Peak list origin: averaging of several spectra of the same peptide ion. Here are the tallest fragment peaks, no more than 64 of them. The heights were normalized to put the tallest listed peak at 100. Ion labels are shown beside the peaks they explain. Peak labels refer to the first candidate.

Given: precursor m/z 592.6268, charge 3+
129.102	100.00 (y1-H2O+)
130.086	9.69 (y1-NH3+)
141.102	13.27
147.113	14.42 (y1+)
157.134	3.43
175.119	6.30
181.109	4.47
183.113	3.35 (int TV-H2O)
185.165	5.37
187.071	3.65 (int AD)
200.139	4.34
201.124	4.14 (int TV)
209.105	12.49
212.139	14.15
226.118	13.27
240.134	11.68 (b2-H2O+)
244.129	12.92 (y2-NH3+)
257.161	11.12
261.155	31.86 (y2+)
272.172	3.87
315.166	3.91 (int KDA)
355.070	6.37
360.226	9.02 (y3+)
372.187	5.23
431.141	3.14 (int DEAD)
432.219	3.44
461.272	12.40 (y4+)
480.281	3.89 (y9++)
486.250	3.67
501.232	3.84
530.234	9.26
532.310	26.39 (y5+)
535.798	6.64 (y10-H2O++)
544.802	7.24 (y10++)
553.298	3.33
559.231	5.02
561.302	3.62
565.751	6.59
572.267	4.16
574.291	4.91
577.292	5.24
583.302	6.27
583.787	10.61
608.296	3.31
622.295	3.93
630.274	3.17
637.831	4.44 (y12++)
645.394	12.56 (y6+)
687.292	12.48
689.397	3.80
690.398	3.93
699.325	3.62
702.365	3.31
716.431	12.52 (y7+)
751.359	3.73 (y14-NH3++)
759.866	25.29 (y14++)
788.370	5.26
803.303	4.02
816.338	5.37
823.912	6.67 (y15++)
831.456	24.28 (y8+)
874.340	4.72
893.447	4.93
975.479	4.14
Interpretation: [+58.0055]-AKDEADEKDAIATVNK [confident]
PTMs: carboxymethylation on the N-terminus | Molecular formula: C73H122N20O31 | Bond coverage: 13 of 15 | Source protein: Small ribosomal subunit protein bS1 (rpsA, P0AG67) | Order not shown by the fragments: D3-E4, A5-D6

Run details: Taxon: Escherichia coli. Method used for fragmentation: HCD.